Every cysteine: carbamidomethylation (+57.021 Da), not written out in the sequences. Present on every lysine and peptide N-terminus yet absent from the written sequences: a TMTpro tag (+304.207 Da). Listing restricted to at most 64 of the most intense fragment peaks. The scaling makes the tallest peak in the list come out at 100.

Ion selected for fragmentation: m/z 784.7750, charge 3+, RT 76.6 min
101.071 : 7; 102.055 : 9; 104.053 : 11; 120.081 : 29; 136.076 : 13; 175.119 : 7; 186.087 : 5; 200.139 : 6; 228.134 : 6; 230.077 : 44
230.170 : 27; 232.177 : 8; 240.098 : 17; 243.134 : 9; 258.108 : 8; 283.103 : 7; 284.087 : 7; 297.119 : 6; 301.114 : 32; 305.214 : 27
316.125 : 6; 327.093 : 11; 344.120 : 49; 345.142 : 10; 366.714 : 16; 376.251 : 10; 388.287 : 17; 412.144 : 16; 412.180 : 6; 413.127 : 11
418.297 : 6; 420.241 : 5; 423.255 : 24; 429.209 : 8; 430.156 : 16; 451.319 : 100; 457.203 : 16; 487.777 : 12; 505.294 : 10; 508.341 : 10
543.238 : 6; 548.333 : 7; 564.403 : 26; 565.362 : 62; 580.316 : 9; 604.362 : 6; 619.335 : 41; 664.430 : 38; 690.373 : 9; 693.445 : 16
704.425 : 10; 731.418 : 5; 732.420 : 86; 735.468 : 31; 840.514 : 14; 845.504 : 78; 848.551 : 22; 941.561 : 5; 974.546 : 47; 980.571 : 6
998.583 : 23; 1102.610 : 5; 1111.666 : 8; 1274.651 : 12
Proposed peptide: AENLLEQGDMVLAVNK, probability 0.99
Formula: C90[13C]14H176N22[15N]4O32S
Calculated monoisotopic mass: 2351.3016 Da
Measured neutral mass: 2351.303 Da
Peaks accounted for: 101.071 [Q immonium] | 102.055 [E immonium] | 104.053 [M immonium] | 186.087 [internal QG] | 200.139 [internal NL-CO] | 228.134 [internal NL] | 240.098 [internal EQ-H2O] | 243.134 [internal LE] | 258.108 [internal EQ] | 301.114 [internal QGD] | 305.214 [whole tag] | 376.251 [b1] | 430.156 [internal EQGD] | 451.319 [y1] | 505.294 [b2] | 548.333 [y2-NH3] | 565.362 [y2] | 619.335 [b3] | 664.430 [y3] | 704.425 [a4] | 732.420 [b4] | 735.468 [y4] | 845.504 [b5] | 848.551 [y5] | 974.546 [b6] | 1102.610 [b7] | 1274.651 [b9]

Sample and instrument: Sample: Arabidopsis thaliana. Experimental condition: material: seedlings; medium: MS solid medium. The protease used was trypsin. For these measurements the instrument was Q Exactive HF and fragmentation was done by HCD.